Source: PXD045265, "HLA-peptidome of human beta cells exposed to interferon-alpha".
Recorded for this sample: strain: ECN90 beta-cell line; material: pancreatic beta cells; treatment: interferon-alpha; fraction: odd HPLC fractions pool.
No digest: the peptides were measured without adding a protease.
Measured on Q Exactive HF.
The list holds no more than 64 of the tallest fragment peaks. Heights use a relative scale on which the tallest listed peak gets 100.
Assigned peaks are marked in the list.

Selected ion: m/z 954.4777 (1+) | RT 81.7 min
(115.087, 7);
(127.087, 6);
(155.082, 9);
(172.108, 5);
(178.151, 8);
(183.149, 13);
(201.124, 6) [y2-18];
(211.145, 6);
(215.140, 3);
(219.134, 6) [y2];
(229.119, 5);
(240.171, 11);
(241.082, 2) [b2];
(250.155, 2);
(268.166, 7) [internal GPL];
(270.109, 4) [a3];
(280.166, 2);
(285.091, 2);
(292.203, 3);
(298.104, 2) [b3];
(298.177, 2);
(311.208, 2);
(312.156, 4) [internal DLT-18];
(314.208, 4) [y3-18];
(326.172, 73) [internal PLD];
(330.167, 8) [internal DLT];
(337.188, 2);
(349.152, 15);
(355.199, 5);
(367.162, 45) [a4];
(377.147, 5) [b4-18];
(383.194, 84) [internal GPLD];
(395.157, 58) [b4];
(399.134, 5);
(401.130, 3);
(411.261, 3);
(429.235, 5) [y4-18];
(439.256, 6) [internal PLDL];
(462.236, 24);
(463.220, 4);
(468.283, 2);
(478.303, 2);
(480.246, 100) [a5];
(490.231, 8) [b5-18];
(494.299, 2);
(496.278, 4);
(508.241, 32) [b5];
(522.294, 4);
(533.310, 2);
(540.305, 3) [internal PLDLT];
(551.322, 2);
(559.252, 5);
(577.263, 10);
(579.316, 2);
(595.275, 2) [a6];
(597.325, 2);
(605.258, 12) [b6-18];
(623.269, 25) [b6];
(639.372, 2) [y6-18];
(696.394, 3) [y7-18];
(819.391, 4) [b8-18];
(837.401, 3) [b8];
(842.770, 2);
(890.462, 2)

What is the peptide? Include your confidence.
(pyro)-QEGPLDLTV
Match probability: 99%

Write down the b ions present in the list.
b2, b3, b4, b5, b6 and b8.

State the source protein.
Ligand-dependent nuclear receptor corepressor-like protein (LCORL, Q8N3X6), residues 209 to 217.

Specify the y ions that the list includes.
y2.

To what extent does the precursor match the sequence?
Since the calculated m/z is 954.4779, the error works out to -0.2 ppm.